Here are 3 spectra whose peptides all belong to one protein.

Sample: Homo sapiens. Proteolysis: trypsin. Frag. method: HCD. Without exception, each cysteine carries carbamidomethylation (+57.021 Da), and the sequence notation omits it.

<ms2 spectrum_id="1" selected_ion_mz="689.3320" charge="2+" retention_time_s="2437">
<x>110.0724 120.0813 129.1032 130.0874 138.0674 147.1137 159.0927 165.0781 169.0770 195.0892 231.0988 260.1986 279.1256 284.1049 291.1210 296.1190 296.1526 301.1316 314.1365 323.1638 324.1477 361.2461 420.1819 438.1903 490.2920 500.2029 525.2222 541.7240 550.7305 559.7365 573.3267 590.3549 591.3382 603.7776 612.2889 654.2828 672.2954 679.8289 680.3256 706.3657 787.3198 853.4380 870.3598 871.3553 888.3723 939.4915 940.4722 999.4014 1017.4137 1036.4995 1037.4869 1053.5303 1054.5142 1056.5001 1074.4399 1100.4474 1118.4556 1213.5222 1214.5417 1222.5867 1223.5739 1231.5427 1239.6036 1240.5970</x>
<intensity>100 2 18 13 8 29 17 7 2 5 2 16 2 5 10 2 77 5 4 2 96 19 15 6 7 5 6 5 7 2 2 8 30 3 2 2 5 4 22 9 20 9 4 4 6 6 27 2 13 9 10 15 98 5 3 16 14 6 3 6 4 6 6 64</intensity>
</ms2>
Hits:
- HWNSFDTQ(deam)TLK	very high
Peak annotations: imm. H at 110.0724 | imm. F at 120.0813 | y1-H2O+ at 129.1032 | y1-NH3+ at 130.0874 | y1+ at 147.1137 | imm. W at 159.0927 | internal TQ(deam) at 231.0988 | y2+ at 260.1986 | a2+ at 296.1526 | internal WN at 301.1316 | b2+ at 324.1477 | y3+ at 361.2461 | b3-H2O+ at 420.1819 | b3+ at 438.1903 | y4+ at 490.2920 | b8-H2O++ at 500.2029 | b4+ at 525.2222 | b9-H2O++ at 550.7305 | b9++ at 559.7365 | y5-H2O+ at 573.3267 | y5+ at 591.3382 | y10-NH3++ at 612.2889 | b5-H2O+ at 654.2828 | b5+ at 672.2954 | precursor-H2O++ at 680.3256 | y6+ at 706.3657 | b6+ at 787.3198 | y7+ at 853.4380 | b7-H2O+ at 870.3598 | b7-NH3+ at 871.3553 | b7+ at 888.3723 | y8+ at 940.4722 | b8-H2O+ at 999.4014 | b8+ at 1017.4137 | y9-H2O+ at 1036.4995 | y9-NH3+ at 1037.4869 | y9+ at 1054.5142 | b9-H2O+ at 1100.4474 | b9+ at 1118.4556 | b10-H2O+ at 1213.5222 | y10-H2O+ at 1222.5867 | y10-NH3+ at 1223.5739 | b10+ at 1231.5427 | y10+ at 1240.5970

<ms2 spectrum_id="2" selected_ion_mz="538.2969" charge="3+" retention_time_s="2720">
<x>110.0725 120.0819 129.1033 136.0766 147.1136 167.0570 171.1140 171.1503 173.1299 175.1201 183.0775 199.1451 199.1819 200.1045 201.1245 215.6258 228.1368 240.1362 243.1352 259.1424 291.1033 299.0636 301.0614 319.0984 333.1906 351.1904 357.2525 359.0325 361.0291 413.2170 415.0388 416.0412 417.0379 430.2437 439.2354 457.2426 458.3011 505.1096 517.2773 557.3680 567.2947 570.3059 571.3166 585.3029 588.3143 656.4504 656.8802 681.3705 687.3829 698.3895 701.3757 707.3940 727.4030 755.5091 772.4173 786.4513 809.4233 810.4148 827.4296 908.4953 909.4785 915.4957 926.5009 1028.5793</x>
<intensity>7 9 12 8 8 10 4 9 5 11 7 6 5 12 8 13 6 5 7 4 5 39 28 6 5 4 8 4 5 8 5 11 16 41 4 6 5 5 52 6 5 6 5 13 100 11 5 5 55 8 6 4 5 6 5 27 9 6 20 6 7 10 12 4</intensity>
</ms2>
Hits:
- AQGTVQLEVVASPASR	very high
Peak annotations: internal VA at 171.1140 | internal VV-CO at 171.1503 | internal TV-CO at 173.1299 | y1+ at 175.1201 | b2-NH3+ at 183.0775 | internal VV at 199.1451 | b2+ at 200.1045 | internal TV at 201.1245 | y4++ at 215.6258 | internal VQ at 228.1368 | internal LE at 243.1352 | y5++ at 259.1424 | y3+ at 333.1906 | y4-NH3+ at 413.2170 | y4+ at 430.2437 | b5-H2O+ at 439.2354 | b5+ at 457.2426 | y5+ at 517.2773 | b6-H2O+ at 567.2947 | y6-H2O+ at 570.3059 | b6+ at 585.3029 | y6+ at 588.3143 | y7+ at 687.3829 | b7+ at 698.3895 | y14++ at 707.3940 | y8+ at 786.4513 | b8-H2O+ at 809.4233 | b8+ at 827.4296 | b9-H2O+ at 908.4953 | b9-NH3+ at 909.4785 | y9+ at 915.4957 | b9+ at 926.5009 | y10+ at 1028.5793

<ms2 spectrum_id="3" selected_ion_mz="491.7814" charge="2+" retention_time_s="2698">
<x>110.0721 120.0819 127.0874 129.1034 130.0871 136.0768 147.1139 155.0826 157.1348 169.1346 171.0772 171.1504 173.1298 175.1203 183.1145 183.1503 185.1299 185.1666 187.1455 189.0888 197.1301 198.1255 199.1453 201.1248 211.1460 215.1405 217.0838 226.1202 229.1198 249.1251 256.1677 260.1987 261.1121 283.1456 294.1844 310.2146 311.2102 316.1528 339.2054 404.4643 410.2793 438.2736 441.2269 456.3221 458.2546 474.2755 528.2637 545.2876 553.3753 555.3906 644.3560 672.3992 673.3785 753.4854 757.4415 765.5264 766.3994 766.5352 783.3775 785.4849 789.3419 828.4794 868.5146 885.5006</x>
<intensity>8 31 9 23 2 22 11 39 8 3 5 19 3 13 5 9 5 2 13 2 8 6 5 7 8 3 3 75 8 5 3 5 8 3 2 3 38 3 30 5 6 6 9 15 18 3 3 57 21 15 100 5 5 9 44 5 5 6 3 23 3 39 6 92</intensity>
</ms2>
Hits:
- PGAIVSPWR	very high
Peak annotations: a2+ at 127.0874 | b2+ at 155.0826 | internal AI-CO at 157.1348 | y1+ at 175.1203 | internal AI at 185.1299 | a3+ at 198.1255 | b3+ at 226.1202 | a4+ at 311.2102 | b4+ at 339.2054 | a5+ at 410.2793 | b5+ at 438.2736 | y3-NH3+ at 441.2269 | y3+ at 458.2546 | y4-NH3+ at 528.2637 | y4+ at 545.2876 | y5+ at 644.3560 | y6+ at 757.4415 | y7+ at 828.4794 | y8+ at 885.5006

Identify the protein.
Natural cytotoxicity triggering receptor 3 ligand 1 (NCR3LG1, Q68D85).

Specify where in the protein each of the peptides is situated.
PGAIVSPWR (91-99), AQGTVQLEVVASPASR (131-146), HWNSFDTQTLK (304-314).

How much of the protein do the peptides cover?
Of the 454 residues in the protein, the peptides cover 36, or 8%.